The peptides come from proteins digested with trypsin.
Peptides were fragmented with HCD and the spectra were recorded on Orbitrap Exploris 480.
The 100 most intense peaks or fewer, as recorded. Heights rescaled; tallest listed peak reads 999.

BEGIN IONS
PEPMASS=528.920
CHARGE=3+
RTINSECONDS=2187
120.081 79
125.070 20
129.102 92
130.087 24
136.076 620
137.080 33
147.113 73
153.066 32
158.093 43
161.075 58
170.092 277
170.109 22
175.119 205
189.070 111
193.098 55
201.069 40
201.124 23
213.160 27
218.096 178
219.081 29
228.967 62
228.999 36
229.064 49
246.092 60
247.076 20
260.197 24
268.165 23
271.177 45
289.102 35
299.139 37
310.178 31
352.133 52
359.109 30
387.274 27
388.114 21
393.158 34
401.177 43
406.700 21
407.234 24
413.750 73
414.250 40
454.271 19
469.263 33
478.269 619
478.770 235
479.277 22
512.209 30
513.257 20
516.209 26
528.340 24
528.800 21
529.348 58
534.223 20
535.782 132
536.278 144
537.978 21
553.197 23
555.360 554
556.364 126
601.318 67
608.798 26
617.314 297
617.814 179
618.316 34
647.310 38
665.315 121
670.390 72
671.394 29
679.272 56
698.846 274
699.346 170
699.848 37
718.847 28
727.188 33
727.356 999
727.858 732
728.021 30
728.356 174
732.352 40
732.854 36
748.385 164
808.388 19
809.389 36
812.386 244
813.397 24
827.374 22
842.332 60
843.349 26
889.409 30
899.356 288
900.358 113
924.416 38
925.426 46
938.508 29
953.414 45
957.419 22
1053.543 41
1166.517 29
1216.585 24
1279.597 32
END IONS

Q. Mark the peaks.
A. {"175.119": "y1", "387.274": "y3", "555.360": "y5", "670.390": "y6", "413.750": "y7++", "478.269": "y8++", "535.782": "y9++", "617.314": "y10++", "698.846": "y11++", "727.356": "y12++", "189.070": "b2", "352.133": "b3", "158.093": "y1-NH3", "271.177": "y2-NH3", "938.508": "y8-NH3", "469.263": "y8-H2O++", "1053.543": "y9-NH3", "1216.585": "y10-NH3", "608.798": "y10-NH3++", "718.847": "y12-NH3++", "161.075": "a2", "213.160": "internal VL", "268.165": "internal PAV", "401.177": "internal DER", "136.076": "imm(Y)", "137.080": "imm(Y) isotope", "414.250": "y7++ isotope", "478.770": "y8++ isotope", "479.277": "y8++ 2nd isotope", "556.364": "y5 isotope", "617.814": "y10++ isotope", "618.316": "y10++ 2nd isotope", "671.394": "y6 isotope", "699.346": "y11++ isotope", "699.848": "y11++ 2nd isotope", "727.858": "y12++ isotope", "728.356": "y12++ 2nd isotope"}

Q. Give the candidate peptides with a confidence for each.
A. MGYYDERDPAVLR
Confidence: near certain, 99%
Close rivals: none
Probably mixed in: NMFEEM[Oxidation]LK (2+), giving y1 147.113, b2 246.092, y2 260.197, b3 393.158, y3 407.234, y4 536.278, y5 665.315, y6 812.386